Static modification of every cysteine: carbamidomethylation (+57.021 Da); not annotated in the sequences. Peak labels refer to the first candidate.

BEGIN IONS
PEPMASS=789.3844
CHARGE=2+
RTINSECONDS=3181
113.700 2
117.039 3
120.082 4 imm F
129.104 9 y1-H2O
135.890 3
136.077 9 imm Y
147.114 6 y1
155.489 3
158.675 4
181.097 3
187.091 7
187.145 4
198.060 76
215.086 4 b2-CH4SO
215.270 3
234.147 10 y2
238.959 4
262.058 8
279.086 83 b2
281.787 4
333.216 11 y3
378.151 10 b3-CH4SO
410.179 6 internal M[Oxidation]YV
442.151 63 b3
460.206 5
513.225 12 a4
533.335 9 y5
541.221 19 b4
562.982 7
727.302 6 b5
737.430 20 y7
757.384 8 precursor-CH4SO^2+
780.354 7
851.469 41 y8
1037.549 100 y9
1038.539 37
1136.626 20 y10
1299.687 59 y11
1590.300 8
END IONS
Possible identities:
1. MM[Oxidation]YVWNGFSIVSK (prob. 0.70)
2. M[Oxidation]MYVWNGFSIVSK (prob. 0.30)
Positional isomers that this scan does not fully resolve.
Taxon: Homo sapiens

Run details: Organism: Homo sapiens. Which fragmentation method? HCD.